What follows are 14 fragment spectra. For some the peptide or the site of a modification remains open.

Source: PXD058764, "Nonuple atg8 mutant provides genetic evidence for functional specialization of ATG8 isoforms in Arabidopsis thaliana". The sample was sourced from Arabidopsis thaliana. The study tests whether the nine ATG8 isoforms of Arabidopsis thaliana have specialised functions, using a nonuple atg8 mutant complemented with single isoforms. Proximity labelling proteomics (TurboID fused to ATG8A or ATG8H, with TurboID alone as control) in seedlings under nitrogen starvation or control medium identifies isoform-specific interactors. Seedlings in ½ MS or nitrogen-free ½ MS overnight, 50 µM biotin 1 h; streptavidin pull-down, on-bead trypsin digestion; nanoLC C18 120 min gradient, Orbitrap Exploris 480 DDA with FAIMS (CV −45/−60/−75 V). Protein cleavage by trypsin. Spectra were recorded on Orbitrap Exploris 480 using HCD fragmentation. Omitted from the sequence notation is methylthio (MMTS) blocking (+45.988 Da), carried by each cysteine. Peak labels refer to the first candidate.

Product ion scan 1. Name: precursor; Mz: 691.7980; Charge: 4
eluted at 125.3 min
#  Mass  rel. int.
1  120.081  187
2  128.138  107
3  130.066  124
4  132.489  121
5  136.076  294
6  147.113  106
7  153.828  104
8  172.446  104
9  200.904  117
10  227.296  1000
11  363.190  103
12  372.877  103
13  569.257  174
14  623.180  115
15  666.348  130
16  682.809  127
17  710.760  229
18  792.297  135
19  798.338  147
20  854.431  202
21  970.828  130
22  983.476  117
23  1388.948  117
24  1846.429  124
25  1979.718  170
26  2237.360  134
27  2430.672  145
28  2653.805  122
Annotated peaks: none
Assignment: not identified
Neutral mass: 2763.163 Da

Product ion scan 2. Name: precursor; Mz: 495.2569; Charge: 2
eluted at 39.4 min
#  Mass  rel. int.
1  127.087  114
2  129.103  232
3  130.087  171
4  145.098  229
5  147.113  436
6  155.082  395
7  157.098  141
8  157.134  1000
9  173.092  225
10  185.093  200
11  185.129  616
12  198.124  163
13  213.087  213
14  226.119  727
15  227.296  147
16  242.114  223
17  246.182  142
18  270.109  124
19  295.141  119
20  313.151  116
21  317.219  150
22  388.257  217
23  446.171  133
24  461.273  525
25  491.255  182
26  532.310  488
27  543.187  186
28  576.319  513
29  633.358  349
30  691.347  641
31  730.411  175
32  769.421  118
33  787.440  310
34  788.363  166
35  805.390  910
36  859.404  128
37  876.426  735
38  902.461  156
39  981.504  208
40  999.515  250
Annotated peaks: none
Assignment: none found
Neutral mass: 988.499 Da

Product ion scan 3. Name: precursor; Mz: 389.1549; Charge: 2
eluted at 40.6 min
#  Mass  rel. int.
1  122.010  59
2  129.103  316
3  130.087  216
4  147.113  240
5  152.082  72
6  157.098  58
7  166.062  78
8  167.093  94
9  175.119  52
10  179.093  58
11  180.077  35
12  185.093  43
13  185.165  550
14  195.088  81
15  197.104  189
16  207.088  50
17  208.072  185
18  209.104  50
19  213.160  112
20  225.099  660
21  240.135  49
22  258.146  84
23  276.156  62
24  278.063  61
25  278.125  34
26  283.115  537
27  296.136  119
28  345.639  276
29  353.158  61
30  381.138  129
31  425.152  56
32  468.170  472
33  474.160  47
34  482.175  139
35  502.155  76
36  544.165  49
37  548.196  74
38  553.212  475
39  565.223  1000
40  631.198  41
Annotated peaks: none
Assignment: no confident match
Neutral mass: 776.295 Da

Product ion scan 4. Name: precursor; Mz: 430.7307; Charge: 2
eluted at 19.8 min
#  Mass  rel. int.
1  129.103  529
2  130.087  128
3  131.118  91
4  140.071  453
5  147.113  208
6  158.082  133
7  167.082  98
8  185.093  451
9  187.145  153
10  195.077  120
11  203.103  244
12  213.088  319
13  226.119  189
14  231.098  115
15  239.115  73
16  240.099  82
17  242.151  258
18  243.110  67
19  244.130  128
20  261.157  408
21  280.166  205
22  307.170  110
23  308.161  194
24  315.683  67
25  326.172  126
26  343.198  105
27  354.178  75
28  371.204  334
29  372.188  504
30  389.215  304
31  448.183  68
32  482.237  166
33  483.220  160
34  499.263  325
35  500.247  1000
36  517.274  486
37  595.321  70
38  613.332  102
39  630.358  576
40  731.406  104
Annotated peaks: y1-H2O (129.103) | y1-NH3 (130.087) | y1 (147.113) | a2 (203.103) | b2-H2O (213.088) | b2 (231.098) | LQ internal (242.151) | QN internal (243.110) | y2-NH3 (244.130) | y2 (261.157) | y5-NH3++ (307.170) | y5++ (315.683) | b3-H2O (326.172) | TLQ internal (343.198) | y3-H2O (371.204) | y3-NH3 (372.188) | y3 (389.215) | y4-H2O (499.263) | y4-NH3 (500.247) | y4 (517.274) | y5-NH3 (613.332) | y5 (630.358) | y6 (731.406)
Assignment: ETLQQNK
ID confidence: 0.90
Error: +8.0 ppm; Intensity explained: 70%; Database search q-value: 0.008; Neutral mass: 859.447 Da

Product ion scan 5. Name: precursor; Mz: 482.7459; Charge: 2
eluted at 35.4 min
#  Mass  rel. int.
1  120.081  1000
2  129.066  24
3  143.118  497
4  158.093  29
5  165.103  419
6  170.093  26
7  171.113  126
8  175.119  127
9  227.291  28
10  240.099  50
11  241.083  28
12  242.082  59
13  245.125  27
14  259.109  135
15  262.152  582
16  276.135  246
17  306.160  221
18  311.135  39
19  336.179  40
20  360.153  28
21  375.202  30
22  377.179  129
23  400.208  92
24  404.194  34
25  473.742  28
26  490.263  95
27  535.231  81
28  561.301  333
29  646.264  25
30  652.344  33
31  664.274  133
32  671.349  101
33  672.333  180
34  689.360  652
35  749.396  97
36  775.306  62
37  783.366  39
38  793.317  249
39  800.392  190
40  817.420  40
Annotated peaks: y1-NH3 (158.093) | y1 (175.119) | y6++ (375.202) | precursor-H2O++ (473.742) | y5 (652.344) | y6 (749.396)
Assignment: QSPNSLYR
ID confidence: 0.55
Not ruled out: anything else [0.45]
Neutral mass: 963.477 Da

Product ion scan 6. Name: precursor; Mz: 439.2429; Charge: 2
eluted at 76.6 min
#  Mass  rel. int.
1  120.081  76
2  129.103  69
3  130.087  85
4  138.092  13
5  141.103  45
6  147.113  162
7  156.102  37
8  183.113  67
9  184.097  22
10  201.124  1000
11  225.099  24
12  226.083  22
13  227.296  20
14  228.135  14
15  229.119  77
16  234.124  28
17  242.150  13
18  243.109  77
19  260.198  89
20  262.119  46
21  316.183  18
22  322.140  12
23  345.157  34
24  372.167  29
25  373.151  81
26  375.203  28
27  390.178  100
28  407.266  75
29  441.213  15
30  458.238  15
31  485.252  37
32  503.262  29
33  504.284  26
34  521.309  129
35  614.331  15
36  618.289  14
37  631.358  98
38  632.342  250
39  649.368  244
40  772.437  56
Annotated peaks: immonium F (120.081) | y1-H2O (129.103) | y1-NH3 (130.087) | y1 (147.113) | a2 (201.124) | NL internal (228.135) | b2 (229.119) | LQ internal (242.150) | QN internal (243.109) | NLF internal (375.203) | y3 (407.266) | QNLF internal (503.262) | y4-NH3 (504.284) | y4 (521.309) | y5-NH3 (632.342) | y5 (649.368)
Assignment: DLQNLFK
ID confidence: 0.70
Not ruled out: DLQNFLK [0.10]; anything else [0.20]
Two adjacent residues could be the other way round.
Neutral mass: 876.471 Da

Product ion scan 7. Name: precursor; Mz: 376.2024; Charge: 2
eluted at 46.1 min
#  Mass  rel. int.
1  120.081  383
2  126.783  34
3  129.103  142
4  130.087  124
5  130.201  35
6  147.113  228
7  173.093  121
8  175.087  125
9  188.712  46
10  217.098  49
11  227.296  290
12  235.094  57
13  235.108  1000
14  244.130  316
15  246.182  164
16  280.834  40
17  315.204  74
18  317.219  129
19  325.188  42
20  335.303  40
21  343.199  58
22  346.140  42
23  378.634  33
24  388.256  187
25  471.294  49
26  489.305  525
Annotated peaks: immonium F (120.081) | y1-H2O (129.103) | y1-NH3 (130.087) | y1 (147.113) | TA internal (173.093) | a2 (235.108) | TAA internal (244.130) | y2 (246.182) | y3 (317.219) | TAAV internal (343.199) | b3-H2O (346.140) | y4 (388.256) | y5-H2O (471.294) | y5 (489.305)
Assignment: DFTAAVK
ID confidence: 0.95
Error: -1.3 ppm; Intensity explained: 80%; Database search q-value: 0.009; Neutral mass: 750.390 Da

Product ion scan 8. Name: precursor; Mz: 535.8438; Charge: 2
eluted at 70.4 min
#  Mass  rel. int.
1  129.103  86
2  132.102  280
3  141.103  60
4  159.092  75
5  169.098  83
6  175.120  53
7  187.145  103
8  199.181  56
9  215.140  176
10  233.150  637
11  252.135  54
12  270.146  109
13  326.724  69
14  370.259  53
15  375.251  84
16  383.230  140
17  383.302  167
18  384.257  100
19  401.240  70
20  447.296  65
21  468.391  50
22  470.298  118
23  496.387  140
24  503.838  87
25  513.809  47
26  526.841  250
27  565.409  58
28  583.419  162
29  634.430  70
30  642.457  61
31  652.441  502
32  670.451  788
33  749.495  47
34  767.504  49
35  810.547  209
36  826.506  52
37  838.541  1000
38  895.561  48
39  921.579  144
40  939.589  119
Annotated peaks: none
Assignment: unidentified
Neutral mass: 1069.673 Da

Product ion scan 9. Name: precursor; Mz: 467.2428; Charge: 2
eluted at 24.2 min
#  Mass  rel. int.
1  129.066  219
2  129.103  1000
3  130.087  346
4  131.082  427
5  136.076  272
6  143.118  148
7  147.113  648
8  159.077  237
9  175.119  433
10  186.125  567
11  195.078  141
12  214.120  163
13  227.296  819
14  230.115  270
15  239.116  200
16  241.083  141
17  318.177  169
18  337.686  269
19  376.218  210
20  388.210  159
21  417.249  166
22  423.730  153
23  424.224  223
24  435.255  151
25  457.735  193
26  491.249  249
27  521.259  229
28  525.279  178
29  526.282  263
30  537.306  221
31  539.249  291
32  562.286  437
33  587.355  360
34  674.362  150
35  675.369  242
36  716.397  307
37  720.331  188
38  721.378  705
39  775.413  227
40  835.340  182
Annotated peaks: y1-H2O (129.103) | y1-NH3 (130.087) | a2 (131.082) | immonium Y (136.076) | y1 (147.113) | b2 (159.077) | y5++ (337.686) | y6++ (388.210) | y7++ (423.730) | y3 (424.224) | y4 (537.306) | y5 (674.362) | y6 (775.413)
Assignment: SATHLNYK
ID confidence: 0.90
Error: -0.6 ppm; Intensity explained: 36%; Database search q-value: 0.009; Neutral mass: 932.471 Da

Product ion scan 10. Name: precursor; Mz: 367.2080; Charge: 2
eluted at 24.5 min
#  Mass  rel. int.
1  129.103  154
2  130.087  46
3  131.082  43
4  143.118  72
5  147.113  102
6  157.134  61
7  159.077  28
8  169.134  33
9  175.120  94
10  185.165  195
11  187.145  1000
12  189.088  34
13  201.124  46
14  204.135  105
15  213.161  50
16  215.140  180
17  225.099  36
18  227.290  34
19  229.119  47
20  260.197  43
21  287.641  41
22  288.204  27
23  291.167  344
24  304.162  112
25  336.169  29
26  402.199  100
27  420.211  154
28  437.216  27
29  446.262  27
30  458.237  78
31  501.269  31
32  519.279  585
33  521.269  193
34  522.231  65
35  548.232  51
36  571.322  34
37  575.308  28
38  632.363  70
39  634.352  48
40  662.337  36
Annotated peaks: y1-H2O (129.103) | y1-NH3 (130.087) | y1 (147.113) | LV-CO internal (185.165) | a2 (187.145) | VE-CO internal (201.124) | y2 (204.135) | LV internal (213.161) | b2 (215.140) | VE internal (229.119) | y3 (291.167) | y4-H2O (402.199) | y4 (420.211) | y5-H2O (501.269) | y5 (519.279) | y6 (632.363)
Assignment: TLVESGK
ID confidence: 0.98
Error: -0.4 ppm; Intensity explained: 72%; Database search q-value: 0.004; Neutral mass: 732.401 Da

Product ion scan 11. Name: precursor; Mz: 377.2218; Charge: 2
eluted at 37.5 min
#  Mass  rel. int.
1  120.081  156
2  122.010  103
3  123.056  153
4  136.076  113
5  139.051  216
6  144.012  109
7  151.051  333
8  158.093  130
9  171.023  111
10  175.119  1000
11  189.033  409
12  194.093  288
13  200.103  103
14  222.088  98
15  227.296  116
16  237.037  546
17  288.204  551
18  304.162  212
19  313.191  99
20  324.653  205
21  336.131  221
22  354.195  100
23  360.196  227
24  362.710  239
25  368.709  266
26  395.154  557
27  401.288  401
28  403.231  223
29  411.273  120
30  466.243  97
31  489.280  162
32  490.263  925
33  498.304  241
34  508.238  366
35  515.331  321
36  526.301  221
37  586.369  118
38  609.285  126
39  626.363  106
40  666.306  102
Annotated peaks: none
Assignment: unassigned
Neutral mass: 752.429 Da

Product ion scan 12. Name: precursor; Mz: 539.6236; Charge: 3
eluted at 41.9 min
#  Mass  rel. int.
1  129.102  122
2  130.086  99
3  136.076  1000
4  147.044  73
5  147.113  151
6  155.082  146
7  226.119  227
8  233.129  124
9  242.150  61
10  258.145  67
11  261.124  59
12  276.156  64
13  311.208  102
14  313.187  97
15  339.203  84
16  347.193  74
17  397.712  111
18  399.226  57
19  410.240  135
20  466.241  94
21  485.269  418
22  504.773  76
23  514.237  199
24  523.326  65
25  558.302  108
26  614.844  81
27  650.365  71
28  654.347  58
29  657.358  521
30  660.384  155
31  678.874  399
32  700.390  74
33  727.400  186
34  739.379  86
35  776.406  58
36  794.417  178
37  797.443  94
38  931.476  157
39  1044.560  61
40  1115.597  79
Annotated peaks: none
Assignment: unknown
Neutral mass: 1615.849 Da

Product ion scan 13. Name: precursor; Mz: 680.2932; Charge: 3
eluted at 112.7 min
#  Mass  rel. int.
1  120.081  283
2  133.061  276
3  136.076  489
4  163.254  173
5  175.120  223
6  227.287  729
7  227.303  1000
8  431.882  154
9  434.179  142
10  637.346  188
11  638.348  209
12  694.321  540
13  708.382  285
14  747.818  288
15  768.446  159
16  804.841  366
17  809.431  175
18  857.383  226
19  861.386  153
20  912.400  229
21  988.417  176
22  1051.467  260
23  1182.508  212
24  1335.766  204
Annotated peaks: none
Assignment: unassigned
Neutral mass: 2037.858 Da

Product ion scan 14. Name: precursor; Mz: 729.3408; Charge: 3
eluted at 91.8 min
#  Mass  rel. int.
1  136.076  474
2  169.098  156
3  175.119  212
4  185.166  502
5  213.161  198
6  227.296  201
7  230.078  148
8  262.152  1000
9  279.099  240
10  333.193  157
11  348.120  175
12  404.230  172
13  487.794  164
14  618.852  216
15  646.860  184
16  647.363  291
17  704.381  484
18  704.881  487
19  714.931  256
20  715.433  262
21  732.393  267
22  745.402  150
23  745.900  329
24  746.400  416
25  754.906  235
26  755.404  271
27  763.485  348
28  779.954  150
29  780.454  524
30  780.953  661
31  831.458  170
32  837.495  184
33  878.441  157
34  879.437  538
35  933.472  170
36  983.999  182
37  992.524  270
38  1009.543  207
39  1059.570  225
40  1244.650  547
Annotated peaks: none
Assignment: unassigned
Neutral mass: 2185.001 Da